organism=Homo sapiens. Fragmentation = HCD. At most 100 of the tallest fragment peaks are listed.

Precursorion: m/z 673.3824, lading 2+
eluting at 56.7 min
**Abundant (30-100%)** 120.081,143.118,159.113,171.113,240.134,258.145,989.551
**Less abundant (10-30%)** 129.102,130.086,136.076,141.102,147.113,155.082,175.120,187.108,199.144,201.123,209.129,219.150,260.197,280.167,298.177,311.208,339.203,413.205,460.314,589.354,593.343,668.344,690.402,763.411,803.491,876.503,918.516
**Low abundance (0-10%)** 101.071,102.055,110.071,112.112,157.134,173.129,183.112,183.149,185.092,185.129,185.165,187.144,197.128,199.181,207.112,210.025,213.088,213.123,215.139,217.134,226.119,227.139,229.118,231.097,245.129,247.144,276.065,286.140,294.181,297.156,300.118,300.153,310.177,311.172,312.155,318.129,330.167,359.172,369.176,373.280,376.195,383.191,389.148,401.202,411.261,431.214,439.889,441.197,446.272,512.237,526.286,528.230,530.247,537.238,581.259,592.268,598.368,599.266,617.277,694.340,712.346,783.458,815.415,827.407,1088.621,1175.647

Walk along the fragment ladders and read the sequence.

Precursor at m/z 673.3824 and 2+, hence neutral mass 1344.750 Da.

Beginning at water plus a proton (19.018), read the y ions from the C-terminus:
y1 147.113: +128.095 = K
y2 260.197: +113.084 = L/I
y3 373.280: +113.083 = L/I
y4 460.314: +87.034 = S
y5 589.354: +129.040 = E
y6 690.402: +101.048 = T
y7 803.491: +113.089 = L/I
y8 918.516: +115.025 = D
y9 989.551: +71.035 = A
y10 1088.621: +99.070 = V
y11 1175.647: +87.026 = S
Beyond the last y ion, up to the whole peptide (MH+): 170.11 = possibly A + V, or G + L/I (order not shown)

Beginning at a proton (1.007), read the b ions from the N-terminus:
b2 171.113: +170.106 = possibly A + V, or G + L/I (order not shown)
b3 258.145: +87.032 = S

Partial sequence: {170.106}SVADLTESLLK. Leu and Ile weigh the same, so both are written L.

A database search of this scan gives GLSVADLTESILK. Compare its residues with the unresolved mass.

170.106: GL, 170.106 by calculation
Calculated mass 1344.750 Da; observed 1344.750 Da.

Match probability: 0.99
Fragment annotation: 143.118 is a2+, 240.134 is b3-H2O+, 171.113 is b2+, 989.551 is y9+, 258.145 is b3+, 918.516 is y8+, 690.402 is y6+, 129.102 is y1-H2O+, 147.113 is y1+, 260.197 is y2+, 460.314 is y4+, 803.491 is y7+, 130.086 is y1-NH3+, 339.203 is b4-H2O+, 589.354 is y5+, 330.167 is int DLT, 1175.647 is y11+, 300.118 is int TES-H2O, 286.140 is int VAD, 312.155 is int DLT-H2O, 373.280 is y3+, 102.055 is E immonium, 431.214 is int LTES, 401.202 is int ADLT, 318.129 is int TES, 1088.621 is y10+, 300.153 is int ADL